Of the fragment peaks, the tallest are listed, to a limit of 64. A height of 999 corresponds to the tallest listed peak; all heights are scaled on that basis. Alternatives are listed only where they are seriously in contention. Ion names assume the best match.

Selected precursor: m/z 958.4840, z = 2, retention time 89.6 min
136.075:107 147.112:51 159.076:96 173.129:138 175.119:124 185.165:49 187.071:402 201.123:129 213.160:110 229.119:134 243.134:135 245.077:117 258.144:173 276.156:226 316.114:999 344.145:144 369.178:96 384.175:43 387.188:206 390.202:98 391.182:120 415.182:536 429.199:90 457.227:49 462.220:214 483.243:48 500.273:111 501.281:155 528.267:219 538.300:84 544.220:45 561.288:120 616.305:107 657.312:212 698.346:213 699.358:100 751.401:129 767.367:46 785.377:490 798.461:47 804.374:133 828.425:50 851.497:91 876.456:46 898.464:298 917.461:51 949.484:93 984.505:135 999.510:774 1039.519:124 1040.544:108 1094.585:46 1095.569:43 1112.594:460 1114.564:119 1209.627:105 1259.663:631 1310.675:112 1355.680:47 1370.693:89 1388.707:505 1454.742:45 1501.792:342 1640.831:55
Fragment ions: 147.112 y1, 159.076 a2, 173.129 IS-CO internal, 185.165 VL-CO internal, 187.071 b2, 201.123 IS internal, 213.160 VL internal, 229.119 EV internal, 243.134 LE internal, 245.077 DE internal, 258.144 y2-H2O, 276.156 y2, 316.114 b3, 344.145 DEV internal, 387.188 a4, 390.202 LEF internal, 391.182 y3, 415.182 b4, 457.227 DEVL internal, 462.220 y4, 500.273 a5, 528.267 b5, 561.288 y5, 657.312 b6, 698.346 y6, 751.401 y13^2, 767.367 y7-H2O, 785.377 y7, 804.374 b7, 898.464 y8, 917.461 b8, 949.484 precursor-H2O^2, 999.510 y9, 1094.585 y10-H2O, 1095.569 y10-NH3, 1112.594 y10, 1259.663 y11, 1355.680 b12, 1370.693 y12-H2O, 1388.707 y12, 1454.742 b13, 1501.792 y13, 1640.831 b15
Rank 1: ADEVLEFLTISHVADEK
Conf.: high
PTMs: none
Molecular formula: C85H134N20O30
Calculated mass: 1914.9575 Da
Precursor error: -2.1 ppm
Share of listed intensity explained: 83%
Backbone bonds with an ion: 15 of 16
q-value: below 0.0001
Protein match: Amino acid/amide ABC transporter ATP-binding protein 1, HAAT family (Pden_3931, A1B903)
Residues: 139-155
Taxon: Paracoccus denitrificans
Residues whose order the peaks leave open: A1-D2

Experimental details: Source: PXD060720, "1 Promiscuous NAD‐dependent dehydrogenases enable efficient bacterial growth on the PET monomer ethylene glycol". Taxon: Paracoccus denitrificans SD1. Sample conditions: material: cells. Digestion enzyme: trypsin. Mass spectrometer Orbitrap Exploris 480, fragmentation HCD.